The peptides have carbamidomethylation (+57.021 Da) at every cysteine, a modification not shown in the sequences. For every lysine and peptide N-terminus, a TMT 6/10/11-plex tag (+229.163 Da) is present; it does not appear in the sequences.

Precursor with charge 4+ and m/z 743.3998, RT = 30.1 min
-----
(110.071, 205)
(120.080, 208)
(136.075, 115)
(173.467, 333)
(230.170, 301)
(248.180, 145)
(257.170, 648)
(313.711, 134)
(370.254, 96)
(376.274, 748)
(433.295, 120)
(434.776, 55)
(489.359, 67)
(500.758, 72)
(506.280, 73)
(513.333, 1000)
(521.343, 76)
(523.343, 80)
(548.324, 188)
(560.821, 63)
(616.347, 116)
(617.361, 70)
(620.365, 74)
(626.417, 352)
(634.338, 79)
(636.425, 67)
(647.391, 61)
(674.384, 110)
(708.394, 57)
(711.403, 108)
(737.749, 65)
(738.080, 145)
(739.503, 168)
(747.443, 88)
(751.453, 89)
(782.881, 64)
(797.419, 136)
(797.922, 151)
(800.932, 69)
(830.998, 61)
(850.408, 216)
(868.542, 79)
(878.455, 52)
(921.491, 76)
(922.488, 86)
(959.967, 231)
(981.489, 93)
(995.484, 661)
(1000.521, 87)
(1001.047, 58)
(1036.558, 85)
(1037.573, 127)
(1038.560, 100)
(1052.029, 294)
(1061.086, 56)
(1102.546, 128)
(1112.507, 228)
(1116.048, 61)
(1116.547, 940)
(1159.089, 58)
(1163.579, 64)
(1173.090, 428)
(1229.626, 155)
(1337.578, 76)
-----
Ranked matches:
#1 FEQTDFDAQPRPWAAIELIHK, confident
Precursor error: -3.5 ppm
Matched intensity: 66%
Cleavages seen: 12 of 20
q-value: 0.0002
Measured neutral mass: 2969.570 Da
Stretches of unproven order: F1-E2, T4-D5, F6-D7, A8-R11, P12-A14
Peak identities: 110.07 is imm. H | 120.08 is imm. F | 230.17 is tag ion | 257.17 is y2²⁺ | 313.71 is y3²⁺ | 370.25 is y4²⁺ | 376.27 is y1 | 434.78 is y5²⁺ | 506.28 is b2 | 513.33 is y2 | 620.37 is y14³⁺ | 626.42 is y3 | 634.34 is b3 | 739.50 is y4 | 782.88 is b11²⁺ | 850.41 is b5 | 868.54 is y5 | 959.97 is b14²⁺ | 995.48 is b15²⁺ | 1052.03 is b16²⁺ | 1061.09 is y16²⁺ | 1112.51 is b7 | 1116.55 is b17²⁺ | 1173.09 is b18²⁺ | 1229.63 is b19²⁺

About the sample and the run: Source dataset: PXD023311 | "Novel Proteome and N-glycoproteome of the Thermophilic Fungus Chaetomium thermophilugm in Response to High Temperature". The sample material stems from Thermochaetoides thermophila. Recorded for this sample: strain: CGMCC 3.17990; material: mycelium; medium: CCM medium; time: 3 days growth; temperature: 30, 50 and 55 °C mixed in one TMT set; fraction: 9. Protease: trypsin. Instrument: Q Exactive Plus (fragmentation by HCD).